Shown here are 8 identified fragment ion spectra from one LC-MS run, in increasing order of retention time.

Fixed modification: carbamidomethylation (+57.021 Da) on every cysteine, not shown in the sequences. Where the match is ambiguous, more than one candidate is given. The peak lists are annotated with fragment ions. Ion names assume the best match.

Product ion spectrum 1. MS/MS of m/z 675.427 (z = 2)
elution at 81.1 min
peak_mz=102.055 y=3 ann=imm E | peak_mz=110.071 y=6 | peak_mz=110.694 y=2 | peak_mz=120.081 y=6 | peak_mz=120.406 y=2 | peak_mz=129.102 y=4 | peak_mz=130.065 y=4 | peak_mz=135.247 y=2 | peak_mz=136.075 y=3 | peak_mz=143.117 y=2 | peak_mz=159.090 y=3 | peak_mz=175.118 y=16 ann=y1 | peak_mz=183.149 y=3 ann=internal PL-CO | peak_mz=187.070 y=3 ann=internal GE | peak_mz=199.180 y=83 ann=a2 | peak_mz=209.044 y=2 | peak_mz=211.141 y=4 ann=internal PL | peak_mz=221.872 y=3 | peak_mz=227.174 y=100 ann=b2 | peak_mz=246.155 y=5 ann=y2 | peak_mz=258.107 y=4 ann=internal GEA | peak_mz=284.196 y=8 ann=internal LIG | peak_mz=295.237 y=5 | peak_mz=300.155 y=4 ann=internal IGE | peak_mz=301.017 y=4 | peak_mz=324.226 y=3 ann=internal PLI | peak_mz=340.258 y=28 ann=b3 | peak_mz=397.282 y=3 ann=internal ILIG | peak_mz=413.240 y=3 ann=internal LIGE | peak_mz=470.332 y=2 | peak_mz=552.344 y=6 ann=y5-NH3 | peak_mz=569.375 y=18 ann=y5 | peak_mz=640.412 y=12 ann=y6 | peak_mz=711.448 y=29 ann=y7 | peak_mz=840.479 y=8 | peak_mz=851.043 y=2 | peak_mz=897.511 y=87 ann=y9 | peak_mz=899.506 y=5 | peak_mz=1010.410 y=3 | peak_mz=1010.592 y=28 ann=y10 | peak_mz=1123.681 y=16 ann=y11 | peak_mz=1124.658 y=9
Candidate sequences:
#1 LILIGEAAPLIAR (prob. 0.99)

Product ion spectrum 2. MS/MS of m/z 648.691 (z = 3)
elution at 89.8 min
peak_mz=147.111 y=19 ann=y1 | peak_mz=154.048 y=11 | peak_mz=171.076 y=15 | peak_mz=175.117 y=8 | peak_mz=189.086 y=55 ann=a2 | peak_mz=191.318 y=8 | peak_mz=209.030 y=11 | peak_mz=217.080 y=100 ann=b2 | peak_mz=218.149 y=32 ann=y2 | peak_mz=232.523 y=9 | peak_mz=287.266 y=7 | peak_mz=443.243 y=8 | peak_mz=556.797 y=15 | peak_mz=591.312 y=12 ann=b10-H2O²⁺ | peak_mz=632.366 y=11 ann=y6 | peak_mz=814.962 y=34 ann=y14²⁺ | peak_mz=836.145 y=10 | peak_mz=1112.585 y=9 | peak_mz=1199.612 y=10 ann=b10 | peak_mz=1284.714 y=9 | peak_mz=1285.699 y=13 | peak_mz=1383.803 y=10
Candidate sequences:
#1 SEVPCRPLFLLDSLVAK (prob. 0.90)

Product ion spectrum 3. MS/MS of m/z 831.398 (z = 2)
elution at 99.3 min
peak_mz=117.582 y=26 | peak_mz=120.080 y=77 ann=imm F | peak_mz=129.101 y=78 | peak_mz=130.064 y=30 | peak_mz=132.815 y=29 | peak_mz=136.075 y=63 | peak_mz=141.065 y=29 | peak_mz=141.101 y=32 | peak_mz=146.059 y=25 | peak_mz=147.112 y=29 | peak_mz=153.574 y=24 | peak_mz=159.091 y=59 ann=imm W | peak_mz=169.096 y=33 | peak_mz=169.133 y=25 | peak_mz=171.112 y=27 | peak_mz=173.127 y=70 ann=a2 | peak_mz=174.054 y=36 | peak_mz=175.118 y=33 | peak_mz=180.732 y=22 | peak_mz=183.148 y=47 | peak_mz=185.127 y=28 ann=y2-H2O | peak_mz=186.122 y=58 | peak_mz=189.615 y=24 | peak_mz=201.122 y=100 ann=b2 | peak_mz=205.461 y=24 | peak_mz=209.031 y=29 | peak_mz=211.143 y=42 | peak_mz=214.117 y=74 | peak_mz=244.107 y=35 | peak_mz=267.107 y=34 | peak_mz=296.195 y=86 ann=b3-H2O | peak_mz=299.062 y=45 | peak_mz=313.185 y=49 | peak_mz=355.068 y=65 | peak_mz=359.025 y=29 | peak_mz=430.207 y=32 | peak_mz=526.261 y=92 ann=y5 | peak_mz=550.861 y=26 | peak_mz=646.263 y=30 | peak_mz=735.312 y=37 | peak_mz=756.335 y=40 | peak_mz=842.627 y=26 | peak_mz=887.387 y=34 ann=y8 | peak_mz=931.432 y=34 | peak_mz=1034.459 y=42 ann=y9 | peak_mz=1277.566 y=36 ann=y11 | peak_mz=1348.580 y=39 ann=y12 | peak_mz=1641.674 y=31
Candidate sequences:
#1 LSIAGWFMTEHGEAL (prob. 0.90)

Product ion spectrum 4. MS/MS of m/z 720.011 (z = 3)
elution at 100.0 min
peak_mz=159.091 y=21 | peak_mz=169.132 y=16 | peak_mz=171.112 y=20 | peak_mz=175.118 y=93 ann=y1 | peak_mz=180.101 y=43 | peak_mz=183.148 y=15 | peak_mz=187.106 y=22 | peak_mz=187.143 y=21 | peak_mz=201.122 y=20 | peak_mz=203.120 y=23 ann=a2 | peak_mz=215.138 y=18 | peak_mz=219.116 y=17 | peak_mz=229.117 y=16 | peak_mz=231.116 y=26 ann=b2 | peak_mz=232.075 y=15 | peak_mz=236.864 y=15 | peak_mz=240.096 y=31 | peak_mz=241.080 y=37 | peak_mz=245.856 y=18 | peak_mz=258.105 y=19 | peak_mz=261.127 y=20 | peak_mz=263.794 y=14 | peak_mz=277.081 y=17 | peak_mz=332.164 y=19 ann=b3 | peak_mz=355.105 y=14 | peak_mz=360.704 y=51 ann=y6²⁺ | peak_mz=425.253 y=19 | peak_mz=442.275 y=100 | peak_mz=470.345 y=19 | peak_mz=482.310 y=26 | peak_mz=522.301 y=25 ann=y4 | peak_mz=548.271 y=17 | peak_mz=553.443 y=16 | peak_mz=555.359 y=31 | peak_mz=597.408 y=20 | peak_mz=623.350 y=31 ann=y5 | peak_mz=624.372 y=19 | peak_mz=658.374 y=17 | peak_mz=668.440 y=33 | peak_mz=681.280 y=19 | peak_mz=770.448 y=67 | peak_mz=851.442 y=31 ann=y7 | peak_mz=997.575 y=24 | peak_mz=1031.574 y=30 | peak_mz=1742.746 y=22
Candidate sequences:
#1 MVTLM[Oxidation]ESIEEQMPTSLFR (prob. 0.85)

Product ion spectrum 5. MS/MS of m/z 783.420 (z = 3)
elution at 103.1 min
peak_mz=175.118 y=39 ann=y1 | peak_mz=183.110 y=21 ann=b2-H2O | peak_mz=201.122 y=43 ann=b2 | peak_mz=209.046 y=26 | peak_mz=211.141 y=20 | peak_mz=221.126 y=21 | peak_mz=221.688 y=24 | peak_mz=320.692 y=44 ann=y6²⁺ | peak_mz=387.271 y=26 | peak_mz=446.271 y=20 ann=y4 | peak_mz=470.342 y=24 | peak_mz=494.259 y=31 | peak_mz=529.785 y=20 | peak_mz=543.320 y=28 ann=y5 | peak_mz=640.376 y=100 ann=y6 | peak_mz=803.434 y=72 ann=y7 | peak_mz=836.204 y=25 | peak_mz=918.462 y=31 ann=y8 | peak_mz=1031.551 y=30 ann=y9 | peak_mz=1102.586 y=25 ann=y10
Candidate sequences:
#1 ISFTVQDLTAAVALDYPPSLAR (prob. 0.90)

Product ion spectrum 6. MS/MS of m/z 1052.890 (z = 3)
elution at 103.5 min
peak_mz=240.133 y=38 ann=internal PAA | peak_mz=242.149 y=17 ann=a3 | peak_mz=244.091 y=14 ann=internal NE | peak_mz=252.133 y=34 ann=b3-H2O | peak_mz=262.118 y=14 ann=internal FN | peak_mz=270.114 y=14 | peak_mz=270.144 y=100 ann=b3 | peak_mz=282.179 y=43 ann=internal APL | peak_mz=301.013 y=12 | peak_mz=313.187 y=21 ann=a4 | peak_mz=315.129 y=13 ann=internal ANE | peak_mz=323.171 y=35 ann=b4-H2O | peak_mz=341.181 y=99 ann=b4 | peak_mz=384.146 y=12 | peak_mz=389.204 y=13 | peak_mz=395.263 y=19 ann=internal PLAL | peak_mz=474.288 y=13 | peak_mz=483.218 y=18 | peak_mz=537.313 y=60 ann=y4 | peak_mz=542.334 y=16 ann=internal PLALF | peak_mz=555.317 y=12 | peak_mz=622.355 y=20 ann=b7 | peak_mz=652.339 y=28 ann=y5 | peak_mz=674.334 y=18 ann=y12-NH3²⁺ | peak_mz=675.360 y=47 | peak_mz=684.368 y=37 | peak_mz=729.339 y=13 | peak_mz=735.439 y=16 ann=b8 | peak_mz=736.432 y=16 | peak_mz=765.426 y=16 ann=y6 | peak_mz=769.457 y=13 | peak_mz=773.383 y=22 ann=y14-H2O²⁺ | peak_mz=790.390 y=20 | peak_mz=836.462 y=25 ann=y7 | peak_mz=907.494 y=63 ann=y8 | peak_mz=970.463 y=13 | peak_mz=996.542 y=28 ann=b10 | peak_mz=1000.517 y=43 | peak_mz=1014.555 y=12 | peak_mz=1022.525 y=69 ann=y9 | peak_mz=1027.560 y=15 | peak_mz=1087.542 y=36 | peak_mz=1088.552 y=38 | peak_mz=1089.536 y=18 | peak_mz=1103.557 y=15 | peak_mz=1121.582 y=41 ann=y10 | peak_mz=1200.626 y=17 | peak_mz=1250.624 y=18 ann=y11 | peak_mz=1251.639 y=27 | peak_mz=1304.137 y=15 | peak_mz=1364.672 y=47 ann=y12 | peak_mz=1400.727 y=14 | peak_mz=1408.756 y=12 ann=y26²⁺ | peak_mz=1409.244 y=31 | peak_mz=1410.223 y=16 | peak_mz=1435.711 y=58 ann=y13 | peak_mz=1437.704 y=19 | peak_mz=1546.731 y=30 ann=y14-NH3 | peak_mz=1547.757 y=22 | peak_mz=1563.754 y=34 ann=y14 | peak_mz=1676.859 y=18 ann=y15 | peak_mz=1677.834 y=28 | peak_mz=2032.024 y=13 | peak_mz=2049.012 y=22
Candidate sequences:
#1 TPAAPLALFNLGNSLLQANEVDAAIDAYKR (prob. 0.99)

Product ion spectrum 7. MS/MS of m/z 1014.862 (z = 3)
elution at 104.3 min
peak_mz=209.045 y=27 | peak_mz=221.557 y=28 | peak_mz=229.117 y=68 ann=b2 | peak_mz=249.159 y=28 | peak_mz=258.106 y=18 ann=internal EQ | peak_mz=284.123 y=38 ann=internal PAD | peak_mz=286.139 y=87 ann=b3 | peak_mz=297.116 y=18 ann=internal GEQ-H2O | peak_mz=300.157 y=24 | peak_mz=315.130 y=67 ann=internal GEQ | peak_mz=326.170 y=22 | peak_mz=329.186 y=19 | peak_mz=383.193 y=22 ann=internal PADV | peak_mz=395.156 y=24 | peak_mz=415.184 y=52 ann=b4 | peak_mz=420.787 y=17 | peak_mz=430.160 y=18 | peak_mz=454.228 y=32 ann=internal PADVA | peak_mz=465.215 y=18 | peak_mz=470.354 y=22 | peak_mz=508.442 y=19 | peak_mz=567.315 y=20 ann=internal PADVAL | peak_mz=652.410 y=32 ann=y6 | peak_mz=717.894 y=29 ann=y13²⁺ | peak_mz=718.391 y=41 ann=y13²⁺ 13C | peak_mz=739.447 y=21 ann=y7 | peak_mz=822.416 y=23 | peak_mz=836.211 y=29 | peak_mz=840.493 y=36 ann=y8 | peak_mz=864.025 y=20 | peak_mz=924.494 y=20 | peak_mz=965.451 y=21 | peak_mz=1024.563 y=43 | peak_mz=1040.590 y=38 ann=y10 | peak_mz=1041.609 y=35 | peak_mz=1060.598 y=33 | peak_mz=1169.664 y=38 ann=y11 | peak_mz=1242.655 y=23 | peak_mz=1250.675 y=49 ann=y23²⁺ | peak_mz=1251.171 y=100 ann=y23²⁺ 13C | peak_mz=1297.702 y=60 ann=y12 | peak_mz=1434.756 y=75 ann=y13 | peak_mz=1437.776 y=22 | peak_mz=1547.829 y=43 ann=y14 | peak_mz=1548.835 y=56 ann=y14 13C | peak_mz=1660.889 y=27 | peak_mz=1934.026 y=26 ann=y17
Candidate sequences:
#1 DLGEQPADVALSWLLHQETVTSPIIGPR (prob. 0.90)

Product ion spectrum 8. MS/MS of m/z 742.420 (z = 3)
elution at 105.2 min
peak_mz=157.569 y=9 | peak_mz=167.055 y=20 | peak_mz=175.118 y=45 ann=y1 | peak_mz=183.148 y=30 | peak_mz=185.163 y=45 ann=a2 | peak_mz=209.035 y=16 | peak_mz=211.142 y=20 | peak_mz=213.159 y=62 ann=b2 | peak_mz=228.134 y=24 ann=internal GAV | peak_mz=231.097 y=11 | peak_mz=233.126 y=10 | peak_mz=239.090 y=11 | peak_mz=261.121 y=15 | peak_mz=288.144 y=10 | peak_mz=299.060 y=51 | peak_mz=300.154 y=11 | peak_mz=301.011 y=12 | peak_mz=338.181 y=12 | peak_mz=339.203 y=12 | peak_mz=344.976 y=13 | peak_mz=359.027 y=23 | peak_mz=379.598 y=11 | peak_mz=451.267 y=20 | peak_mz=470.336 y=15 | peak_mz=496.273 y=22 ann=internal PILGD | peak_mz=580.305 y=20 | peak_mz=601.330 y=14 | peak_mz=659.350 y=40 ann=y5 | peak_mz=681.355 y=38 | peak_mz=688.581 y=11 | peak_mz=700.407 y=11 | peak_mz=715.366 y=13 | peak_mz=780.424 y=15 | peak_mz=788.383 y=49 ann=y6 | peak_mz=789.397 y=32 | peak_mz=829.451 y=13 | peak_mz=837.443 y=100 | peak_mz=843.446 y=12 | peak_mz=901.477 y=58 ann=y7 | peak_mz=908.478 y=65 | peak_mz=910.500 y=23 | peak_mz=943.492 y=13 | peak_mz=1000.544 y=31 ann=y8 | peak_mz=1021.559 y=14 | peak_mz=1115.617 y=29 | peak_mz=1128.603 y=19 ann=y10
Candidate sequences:
#1 VLLPILGDLYGAVLENQEIR (prob. 0.90)

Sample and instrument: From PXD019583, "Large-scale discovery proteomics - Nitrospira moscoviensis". Organism(s): Nitrospira moscoviensis. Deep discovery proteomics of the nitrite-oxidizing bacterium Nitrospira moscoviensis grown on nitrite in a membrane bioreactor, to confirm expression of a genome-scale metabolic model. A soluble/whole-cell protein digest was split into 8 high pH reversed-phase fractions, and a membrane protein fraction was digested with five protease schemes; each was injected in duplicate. Sample conditions: run type: fraction series; strain: M-1; genome: NZ_CP011801.1; material: cells; medium: NOB mineral salts medium with nitrite; setting: membrane bioreactor, steady state; extract: soluble protein fraction, high pH reversed-phase fractionated; fraction: high pH fraction 7. Digestion of the proteins employed trypsin. What were the spectra measured on? Q Exactive.